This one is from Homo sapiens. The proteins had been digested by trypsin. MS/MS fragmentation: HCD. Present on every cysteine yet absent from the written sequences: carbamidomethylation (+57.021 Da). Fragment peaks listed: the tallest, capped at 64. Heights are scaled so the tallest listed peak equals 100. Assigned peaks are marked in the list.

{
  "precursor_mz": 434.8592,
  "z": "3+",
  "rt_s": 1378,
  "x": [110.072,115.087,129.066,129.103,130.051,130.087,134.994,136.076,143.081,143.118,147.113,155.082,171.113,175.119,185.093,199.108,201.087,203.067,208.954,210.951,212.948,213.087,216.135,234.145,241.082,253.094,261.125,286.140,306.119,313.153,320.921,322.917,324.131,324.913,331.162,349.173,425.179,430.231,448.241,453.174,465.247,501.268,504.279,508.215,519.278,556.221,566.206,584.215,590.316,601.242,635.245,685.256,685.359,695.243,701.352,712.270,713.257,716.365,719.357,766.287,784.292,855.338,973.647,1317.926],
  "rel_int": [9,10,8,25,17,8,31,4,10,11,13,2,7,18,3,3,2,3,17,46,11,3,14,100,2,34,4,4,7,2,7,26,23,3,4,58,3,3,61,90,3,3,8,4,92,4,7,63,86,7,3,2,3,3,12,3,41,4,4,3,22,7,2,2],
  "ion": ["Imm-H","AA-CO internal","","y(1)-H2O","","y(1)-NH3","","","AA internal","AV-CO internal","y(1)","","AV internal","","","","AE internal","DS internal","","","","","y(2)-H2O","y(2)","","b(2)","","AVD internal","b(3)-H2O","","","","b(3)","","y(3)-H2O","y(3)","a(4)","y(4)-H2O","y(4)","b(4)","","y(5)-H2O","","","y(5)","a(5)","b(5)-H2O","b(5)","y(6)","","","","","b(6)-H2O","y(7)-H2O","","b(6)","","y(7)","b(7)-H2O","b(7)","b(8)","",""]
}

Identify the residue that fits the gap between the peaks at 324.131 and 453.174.
The peaks are 129.043 apart, matching glutamate (E) with residue mass 129.043.

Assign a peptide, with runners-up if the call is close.
DHAEMQ[Deamidated]AAVDSK - confident, 99%

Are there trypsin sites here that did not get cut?
No site was missed.